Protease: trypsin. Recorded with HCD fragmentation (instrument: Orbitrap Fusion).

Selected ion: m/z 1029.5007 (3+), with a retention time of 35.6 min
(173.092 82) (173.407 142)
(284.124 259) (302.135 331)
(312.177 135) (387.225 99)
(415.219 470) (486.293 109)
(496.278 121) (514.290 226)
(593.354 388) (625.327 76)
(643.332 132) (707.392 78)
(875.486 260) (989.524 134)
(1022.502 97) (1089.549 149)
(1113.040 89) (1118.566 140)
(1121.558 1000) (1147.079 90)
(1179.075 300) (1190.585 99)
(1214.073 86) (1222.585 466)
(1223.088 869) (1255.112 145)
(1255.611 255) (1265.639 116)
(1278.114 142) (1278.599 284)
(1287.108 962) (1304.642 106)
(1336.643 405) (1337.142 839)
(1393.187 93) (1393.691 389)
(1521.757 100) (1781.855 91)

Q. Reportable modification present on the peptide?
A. Yes, namely oxidation on M13.

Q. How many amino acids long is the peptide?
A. Its length is 27 residues.

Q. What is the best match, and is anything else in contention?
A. ATELVESDPTYVM[+15.9949]LQQFENPANPAIHR - 0.99

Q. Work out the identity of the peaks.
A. y(19)++ (1121.558); y(22)++ (1287.108); y(21)++ isotope (1223.088); y(23)++ isotope (1337.142); b(4) (415.219); y(21)++ (1222.585); y(23)++ (1336.643); y(12) (1393.691); y(5) (593.354); b(3) (302.135); y(20)++ (1179.075); y(22)-NH3++ (1278.599); y(8) (875.486); b(3)-H2O (284.124); y(22)-CH4SO++ isotope (1255.611); b(5) (514.290); y(22)-CH4SO++ (1255.112); y(22)-H2O++ (1278.114); y(10) (1118.566); y(2) (312.177); y(9) (989.524); b(6) (643.332); b(5)-H2O (496.278); y(11) (1265.639); a(5) (486.293); y(23)-CH4SO++ (1304.642); y(13) (1521.757); y(21)-CH4SO++ (1190.585); a(4) (387.225); y(17)++ (1022.502); y(24)++ (1393.187); y(15) (1781.855); y(20)-CH4SO++ (1147.079); y(19)-NH3++ (1113.040); y(21)-NH3++ (1214.073); b(2) (173.092); y(6) (707.392); b(6)-H2O (625.327)

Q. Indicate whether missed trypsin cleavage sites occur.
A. No missed sites.

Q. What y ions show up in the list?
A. y2, y5, y6, y8, y9, y10, y11, y12, y13, y15, y17, y19, y20, y21, y22, y23 and y24.